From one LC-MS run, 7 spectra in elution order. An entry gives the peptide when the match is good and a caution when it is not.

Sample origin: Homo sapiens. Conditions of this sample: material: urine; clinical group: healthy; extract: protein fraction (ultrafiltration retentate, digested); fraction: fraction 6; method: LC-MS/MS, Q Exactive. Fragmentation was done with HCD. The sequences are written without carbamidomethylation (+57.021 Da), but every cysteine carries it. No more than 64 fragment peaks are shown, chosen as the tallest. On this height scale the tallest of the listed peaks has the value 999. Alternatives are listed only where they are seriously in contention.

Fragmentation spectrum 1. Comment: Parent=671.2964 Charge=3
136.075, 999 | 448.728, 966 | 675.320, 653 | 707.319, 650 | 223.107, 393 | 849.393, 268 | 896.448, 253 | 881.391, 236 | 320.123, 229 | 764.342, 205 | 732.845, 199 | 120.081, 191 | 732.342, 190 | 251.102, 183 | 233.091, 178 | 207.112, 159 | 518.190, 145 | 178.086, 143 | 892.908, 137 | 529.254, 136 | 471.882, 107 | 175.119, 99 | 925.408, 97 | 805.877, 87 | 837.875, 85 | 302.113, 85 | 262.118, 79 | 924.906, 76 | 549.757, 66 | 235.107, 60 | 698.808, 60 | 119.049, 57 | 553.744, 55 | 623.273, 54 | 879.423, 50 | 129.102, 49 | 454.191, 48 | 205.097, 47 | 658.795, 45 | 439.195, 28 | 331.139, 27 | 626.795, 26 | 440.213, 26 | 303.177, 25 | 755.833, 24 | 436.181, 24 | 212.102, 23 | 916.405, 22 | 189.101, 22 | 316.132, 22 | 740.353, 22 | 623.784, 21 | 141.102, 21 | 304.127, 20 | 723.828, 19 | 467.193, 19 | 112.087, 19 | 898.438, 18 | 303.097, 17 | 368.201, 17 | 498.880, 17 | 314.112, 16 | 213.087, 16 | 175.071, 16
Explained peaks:
ion	m/z
y1 +R	175.12
y4 +PPC	529.25
y7 +PNR	896.45
y7++	448.73
y9++ +SD	549.76
y10++ +M(+15.99)	623.27
y11++ +A	658.80
y12++ +P	707.32
y13++ +N	764.34
y14++ +F	837.88
y15++ +S	881.39
y16++ +S	924.91
b2 +YS	251.10
y7-NH3	879.42
y7-NH3++	440.21
y11-CH4SO++	626.80
y12-CH4SO++	675.32
y12-NH3++	698.81
y13-CH4SO++	732.34
y13-NH3++	755.83
y14-CH4SO++	805.88
y15-CH4SO++	849.39
y16-CH4SO++	892.91
b2-H2O	233.09
b3-H2O	320.12
b4-H2O	467.19
a2	223.11
int. SS	175.07
int. SF-CO	207.11
int. NP	212.10
int. DP	213.09
int. SF	235.11
int. FN	262.12
int. PAM(+15.99)	316.13
int. PNR	368.20
int. SSFN	436.18
int. PAM(+15.99)SD	518.19
imm. R-NH3	112.09
imm. F	120.08
imm. Y	136.08
y13-CH4SO++ M+1	732.85
y16++ M+1	925.41
Potential peptides:
1) YSSFNPAM(+15.99)SDPNRPPCR (99%)

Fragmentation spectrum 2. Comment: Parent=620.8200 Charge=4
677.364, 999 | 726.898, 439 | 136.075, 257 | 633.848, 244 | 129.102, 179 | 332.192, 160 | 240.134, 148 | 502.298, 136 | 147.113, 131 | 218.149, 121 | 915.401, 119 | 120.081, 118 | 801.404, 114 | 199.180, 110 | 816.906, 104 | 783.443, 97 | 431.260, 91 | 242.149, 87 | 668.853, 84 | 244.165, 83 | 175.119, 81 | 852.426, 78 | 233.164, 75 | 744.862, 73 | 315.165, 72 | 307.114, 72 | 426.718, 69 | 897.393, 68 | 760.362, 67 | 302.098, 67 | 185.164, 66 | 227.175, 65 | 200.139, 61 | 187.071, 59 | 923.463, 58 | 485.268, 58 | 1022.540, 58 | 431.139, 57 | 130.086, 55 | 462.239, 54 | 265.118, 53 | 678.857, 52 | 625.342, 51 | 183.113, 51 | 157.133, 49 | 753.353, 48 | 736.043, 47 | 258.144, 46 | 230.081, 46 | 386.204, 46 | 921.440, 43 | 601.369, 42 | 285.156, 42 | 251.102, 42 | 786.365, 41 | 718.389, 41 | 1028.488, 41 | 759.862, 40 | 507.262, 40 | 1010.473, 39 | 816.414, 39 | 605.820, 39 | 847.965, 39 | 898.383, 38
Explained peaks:
ion	m/z
y1 +K	147.11
y2 +A	218.15
y3 +N	332.19
y4 +V	431.26
y5 +A	502.30
y6 +V	601.37
y13++	633.85
y14++ +S	677.36
y15++ +V	726.90
y16++ +L	783.44
y17++ +E	847.97
b3 +GSI	258.14
b4 +Q	386.20
b5 +V	485.27
b8 +DGE	786.37
b9 +E	915.40
b10 +L	1028.49
y1-H2O	129.10
y1-NH3	130.09
y2-H2O	200.14
y3-NH3	315.17
y14-NH3++	668.85
y15-NH3++	718.39
b3-H2O	240.13
b9-H2O	897.39
b9-NH3	898.38
b10-H2O	1010.47
int. GE	187.07
int. IQ	242.15
int. NVA	285.16
int. DGE	302.10
int. DGEE	431.14
Potential peptides:
1) GSIQVDGEELVSGRSPGPNVAVNAK (90%)

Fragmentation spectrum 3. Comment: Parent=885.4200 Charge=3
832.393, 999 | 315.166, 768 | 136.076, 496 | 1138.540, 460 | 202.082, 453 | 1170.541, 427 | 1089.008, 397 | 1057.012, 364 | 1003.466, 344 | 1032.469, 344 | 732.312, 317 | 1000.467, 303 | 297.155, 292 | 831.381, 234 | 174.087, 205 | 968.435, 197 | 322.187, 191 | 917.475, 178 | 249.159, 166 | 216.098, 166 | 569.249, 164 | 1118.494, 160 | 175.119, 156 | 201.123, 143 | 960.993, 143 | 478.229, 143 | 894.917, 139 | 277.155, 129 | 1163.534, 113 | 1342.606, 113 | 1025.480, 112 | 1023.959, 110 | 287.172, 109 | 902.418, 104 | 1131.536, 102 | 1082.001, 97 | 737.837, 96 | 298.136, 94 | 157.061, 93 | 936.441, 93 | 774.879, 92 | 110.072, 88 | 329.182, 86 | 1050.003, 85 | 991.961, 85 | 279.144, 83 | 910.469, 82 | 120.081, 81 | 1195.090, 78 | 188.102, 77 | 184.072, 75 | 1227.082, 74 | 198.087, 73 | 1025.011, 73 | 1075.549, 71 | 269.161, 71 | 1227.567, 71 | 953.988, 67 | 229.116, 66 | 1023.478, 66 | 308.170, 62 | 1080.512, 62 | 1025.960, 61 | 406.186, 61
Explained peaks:
ion	m/z
y1 +R	175.12
y3 +CA	406.19
y4 +Y	569.25
y5 +Y	732.31
y6 +V	831.38
y7 +A	902.42
y8 +T	1003.47
y9 +D	1118.49
y12++ +RAE	737.84
y15++ +NSL	894.92
y16++ +M(+15.99)	968.44
y17++ +Q	1032.47
y18++ +L	1089.01
y19++ +Y	1170.54
y20++ +L	1227.08
b2 +NS	202.08
b3 +L	315.17
b4 +Y	478.23
y16-CH4SO++	936.44
y17-CH4SO++	1000.47
y17-NH3++	1023.96
y18-CH4SO++	1057.01
y19-CH4SO++	1138.54
y20-CH4SO++	1195.09
b2-H2O	184.07
b3-H2O	297.16
b3-NH3	298.14
b10-NH3	1163.53
a2	174.09
a3	287.17
int. SL	201.12
int. LY-CO	249.16
int. LY	277.16
imm. Y	136.08
Potential peptides:
1) NSLYLQM(+15.99)NSLRAEDTAVYYCAR (75%)
2) NTVYLQM(+15.99)NSLRAEDTAVYYCAR (25%)

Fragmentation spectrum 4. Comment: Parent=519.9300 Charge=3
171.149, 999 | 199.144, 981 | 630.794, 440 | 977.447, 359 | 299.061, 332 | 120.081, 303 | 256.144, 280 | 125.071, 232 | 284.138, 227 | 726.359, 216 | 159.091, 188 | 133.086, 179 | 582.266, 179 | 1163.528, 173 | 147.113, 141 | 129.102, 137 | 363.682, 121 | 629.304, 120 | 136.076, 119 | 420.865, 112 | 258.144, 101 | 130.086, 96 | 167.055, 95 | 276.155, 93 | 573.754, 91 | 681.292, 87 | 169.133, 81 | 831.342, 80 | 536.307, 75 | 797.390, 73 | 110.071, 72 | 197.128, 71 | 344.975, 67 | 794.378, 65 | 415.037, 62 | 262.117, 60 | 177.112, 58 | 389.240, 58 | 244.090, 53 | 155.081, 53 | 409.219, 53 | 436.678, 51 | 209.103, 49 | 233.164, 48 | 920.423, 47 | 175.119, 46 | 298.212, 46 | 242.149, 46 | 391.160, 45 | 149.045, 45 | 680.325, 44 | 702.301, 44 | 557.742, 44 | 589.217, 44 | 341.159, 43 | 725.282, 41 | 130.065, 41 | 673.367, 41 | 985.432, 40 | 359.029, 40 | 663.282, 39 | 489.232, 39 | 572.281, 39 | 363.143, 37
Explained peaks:
ion	m/z
y1 +K	147.11
y2 +E	276.16
y3 +L	389.24
y4 +F	536.31
y5 +H	673.37
y7 +SC	920.42
y8 +G	977.45
y8++	489.23
y9 +W	1163.53
y9++	582.27
y10++ +P	630.79
y10+++	420.87
y11++ +V	680.33
b2 +VV	199.14
b3 +V	298.21
y1-H2O	129.10
y1-NH3	130.09
y2-H2O	258.14
y9-NH3++	573.75
a2	171.15
int. VP-CO	169.13
int. VP	197.13
int. PW-CO	256.14
int. PW	284.14
int. PWG	341.16
int. PWGSCH	725.28
imm. H	110.07
imm. F	120.08
imm. W	159.09
Potential peptides:
1) VVVPWGSCHFLEK (90%)
Likely interfering peptide: AHGQESAIFNEVAPGYFSR (4+, m/z 520.75): y1 175.12, b2 209.10, y3 409.22, y4 572.28, y5 629.30, b7 681.29, y6 726.36, b8 794.38, y7 797.39

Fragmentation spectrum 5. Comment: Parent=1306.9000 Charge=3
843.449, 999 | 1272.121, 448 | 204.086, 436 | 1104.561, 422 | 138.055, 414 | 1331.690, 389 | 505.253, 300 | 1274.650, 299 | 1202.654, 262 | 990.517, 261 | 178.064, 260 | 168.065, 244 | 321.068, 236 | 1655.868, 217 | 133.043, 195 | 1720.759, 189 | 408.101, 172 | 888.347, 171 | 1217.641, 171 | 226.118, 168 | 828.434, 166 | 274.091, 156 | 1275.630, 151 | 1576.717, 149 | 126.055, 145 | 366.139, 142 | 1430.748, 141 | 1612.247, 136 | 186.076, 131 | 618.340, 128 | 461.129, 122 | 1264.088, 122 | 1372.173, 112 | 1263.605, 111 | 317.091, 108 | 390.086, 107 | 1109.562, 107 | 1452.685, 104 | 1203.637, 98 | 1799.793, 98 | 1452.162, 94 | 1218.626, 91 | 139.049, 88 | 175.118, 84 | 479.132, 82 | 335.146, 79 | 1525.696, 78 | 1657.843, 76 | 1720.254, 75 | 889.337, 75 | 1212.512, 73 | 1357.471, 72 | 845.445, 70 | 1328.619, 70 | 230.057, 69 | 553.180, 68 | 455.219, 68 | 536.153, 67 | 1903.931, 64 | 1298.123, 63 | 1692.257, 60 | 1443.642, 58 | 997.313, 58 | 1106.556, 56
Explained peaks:
ion	m/z
y1 +R	175.12
y2 +C	335.15
y4 +GL	505.25
y5 +L	618.34
y7 +PQ	843.45
y8 +F	990.52
y9 +N	1104.56
y10 +I	1217.64
y11 +N	1331.69
y12 +V	1430.75
y14 +PQ	1655.87
y14++	828.43
y25++	1452.69
y27++ +TF	1576.72
y28++ +A	1612.25
y29++ +C	1692.26
y30++ +G	1720.76
y32++ +SA	1799.79
b2 +CC	321.07
b3 +S	408.10
b4 +A	479.13
b5 +G	536.15
y22-H2O++	1263.61
y22-NH3++	1264.09
y25-H2O++	1443.64
b3-H2O	390.09
b4-H2O	461.13
b9-H2O	997.31
b12-H2O	1357.47
a1	133.04
int. PQ	226.12
Potential peptides:
1) CCSAGCATFCSLPN(+0.98)DKEGSCPQVNINFPQLGLCR (85%)
2) CCSAGCATFCSLPNDKEGSCPQVNINFPQLGLCR picked at isotope +1 (10%)

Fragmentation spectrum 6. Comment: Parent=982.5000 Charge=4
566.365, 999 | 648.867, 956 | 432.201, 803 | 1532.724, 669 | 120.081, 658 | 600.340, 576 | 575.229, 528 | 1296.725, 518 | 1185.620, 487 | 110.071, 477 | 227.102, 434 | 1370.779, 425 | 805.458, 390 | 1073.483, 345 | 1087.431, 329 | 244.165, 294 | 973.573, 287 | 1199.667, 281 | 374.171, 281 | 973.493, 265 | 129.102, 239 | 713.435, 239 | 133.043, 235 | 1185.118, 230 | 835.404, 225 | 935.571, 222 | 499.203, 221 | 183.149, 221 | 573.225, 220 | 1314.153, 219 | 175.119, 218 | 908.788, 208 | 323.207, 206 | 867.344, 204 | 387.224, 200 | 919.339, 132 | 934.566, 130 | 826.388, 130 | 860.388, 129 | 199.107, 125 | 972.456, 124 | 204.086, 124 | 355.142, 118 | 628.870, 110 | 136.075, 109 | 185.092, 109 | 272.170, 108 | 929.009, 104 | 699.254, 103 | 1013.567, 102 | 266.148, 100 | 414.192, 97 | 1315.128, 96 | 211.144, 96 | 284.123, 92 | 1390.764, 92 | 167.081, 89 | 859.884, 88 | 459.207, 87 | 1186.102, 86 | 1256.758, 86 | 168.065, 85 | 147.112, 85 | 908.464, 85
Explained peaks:
ion	m/z
y1 +K	147.11
y2 +P	244.17
y5 +PPK	566.37
y6 +F	713.44
y8 +FL	973.57
y11++ +PSV	628.87
y13 +GG	1370.78
y17++	929.01
y22++	1185.12
y25+++ +PPC	908.46
y1-H2O	129.10
y12-NH3	1296.73
y12-NH3++	648.87
int. PAP	266.15
int. PPK	323.21
int. PPC	355.14
int. PEF	374.17
int. PPCPSC	699.25
imm. F	120.08
imm. C(cam)	133.04
imm. Y	136.08
y22++ M+1	1185.62
Potential peptides:
1) (+42.01)-VDKRVESKYGPPCPSCPAPEFLGGPSVFLFPPKPK (90%)

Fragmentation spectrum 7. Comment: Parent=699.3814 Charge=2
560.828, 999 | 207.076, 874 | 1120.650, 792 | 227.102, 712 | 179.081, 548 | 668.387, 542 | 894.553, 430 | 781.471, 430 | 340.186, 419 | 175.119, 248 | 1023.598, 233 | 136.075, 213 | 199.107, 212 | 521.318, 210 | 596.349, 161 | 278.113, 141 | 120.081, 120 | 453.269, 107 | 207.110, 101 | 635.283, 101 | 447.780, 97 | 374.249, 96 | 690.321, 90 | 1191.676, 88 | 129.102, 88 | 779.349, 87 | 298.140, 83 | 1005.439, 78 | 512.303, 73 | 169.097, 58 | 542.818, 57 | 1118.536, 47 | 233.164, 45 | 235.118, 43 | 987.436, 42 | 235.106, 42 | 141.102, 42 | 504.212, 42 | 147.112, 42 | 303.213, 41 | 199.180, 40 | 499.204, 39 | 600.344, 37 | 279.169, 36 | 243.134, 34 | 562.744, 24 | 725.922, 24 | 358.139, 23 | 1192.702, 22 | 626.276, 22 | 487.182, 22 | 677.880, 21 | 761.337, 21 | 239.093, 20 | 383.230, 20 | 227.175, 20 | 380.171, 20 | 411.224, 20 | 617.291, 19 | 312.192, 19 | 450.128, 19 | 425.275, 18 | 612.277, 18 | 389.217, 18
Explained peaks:
ion	m/z
y1 +R	175.12
y2 +K	303.21
y3 +A	374.25
y4 +F	521.32
y5 +F	668.39
y6 +L	781.47
y7 +L	894.55
y7++	447.78
y8 +E	1023.60
y8++	512.30
y9 +P	1120.65
y9++	560.83
y10 +A	1191.68
y10++	596.35
b1 +(+43.01)-Y	207.08
b2 +A	278.11
b4 +PE	504.21
b5 +L	617.29
a1	179.08
int. AP-CO	141.10
int. AP	169.10
int. PE-CO	199.11
int. LL-CO	199.18
int. PE	227.10
int. LL	227.18
int. EL	243.13
int. APE	298.14
int. PEL	340.19
int. APEL	411.22
int. PELL	453.27
imm. F	120.08
imm. Y	136.08
Potential peptides:
1) (+43.01)-YAPELLFFAKR (99%)